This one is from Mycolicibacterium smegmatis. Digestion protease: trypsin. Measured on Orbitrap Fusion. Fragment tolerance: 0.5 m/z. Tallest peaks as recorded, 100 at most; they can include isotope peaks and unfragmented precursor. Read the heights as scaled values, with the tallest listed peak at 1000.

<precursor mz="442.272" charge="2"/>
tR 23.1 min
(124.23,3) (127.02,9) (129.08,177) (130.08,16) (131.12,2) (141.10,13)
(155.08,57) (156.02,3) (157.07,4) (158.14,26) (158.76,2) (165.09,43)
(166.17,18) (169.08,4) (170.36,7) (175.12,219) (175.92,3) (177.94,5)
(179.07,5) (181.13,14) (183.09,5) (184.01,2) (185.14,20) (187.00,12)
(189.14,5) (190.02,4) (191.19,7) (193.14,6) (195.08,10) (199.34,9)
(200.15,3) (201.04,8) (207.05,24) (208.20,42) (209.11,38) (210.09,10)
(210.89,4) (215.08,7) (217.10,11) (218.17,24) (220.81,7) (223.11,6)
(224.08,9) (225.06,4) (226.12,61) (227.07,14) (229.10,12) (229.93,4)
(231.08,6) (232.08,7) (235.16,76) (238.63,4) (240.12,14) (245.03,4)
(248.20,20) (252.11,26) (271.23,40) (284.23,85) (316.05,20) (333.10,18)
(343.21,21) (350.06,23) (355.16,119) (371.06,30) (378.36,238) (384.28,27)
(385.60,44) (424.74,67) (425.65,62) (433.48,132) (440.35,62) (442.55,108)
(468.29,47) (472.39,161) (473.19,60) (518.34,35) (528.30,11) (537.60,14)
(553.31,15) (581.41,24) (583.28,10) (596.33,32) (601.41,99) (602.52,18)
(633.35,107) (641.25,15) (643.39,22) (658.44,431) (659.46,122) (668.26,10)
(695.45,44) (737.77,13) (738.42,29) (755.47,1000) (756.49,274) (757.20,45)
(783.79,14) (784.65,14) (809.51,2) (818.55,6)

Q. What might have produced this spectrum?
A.
  KPGEALIR	0.99

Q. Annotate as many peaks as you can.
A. 158.14 -> y1-NH3+, 175.12 -> y1+, 208.20 -> b2-H2O+, 226.12 -> b2+, 271.23 -> y2-NH3+, 355.16 -> b7++, 378.36 -> y7++, 433.48 -> precursor-H2O++, 472.39 -> y4+, 596.33 -> b6+, 601.41 -> y5+, 602.52 -> y5+ iso1, 658.44 -> y6+, 659.46 -> y6+ iso1, 738.42 -> y7-NH3+, 755.47 -> y7+, 756.49 -> y7+ iso1

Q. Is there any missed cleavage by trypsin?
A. None present.

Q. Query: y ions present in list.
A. y1, y4, y5, y6 and y7.